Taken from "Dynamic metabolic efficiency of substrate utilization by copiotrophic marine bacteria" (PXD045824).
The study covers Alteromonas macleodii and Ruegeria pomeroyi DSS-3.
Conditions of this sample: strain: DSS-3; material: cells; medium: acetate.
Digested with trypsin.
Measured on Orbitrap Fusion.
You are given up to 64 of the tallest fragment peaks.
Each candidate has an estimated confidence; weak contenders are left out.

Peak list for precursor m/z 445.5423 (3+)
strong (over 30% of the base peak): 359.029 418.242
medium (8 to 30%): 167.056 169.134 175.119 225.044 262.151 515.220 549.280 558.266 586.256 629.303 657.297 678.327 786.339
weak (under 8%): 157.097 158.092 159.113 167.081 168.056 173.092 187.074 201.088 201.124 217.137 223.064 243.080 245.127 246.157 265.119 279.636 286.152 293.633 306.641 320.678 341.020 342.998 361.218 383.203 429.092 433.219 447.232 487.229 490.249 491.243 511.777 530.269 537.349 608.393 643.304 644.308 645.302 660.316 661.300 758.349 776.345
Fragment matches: 175.119 y1, 262.151 y2, 361.218 y3, 418.242 y4, 549.280 y5, 678.327 y6, 286.152 b2, 515.220 b4, 586.256 b5, 293.633 b5^2+, 657.297 b6, 786.339 b7, 158.092 y1-NH3, 245.127 y2-NH3, 660.316 y6-H2O, 661.300 y6-NH3, 487.229 a4, 558.266 a5, 629.303 a6, 758.349 a7, 157.097 internal GV, 173.092 internal AE-CO, 201.088 internal AE
Putative peptide: ERDNAAEMGVSR, probability 0.99
Mods: none
Chemical formula: C51H87N19O21S
Monoisotopic mass: 1333.6045 Da
Matched intensity: 53%
Cleavages seen: 9 of 11
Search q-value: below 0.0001
Protein: Transcriptional regulator, GntR family (SPO2434, Q5LQQ4)
Location: 41-52
Neutral mass: 1333.605 Da
Stretches of unproven order: E1-R2, D3-N4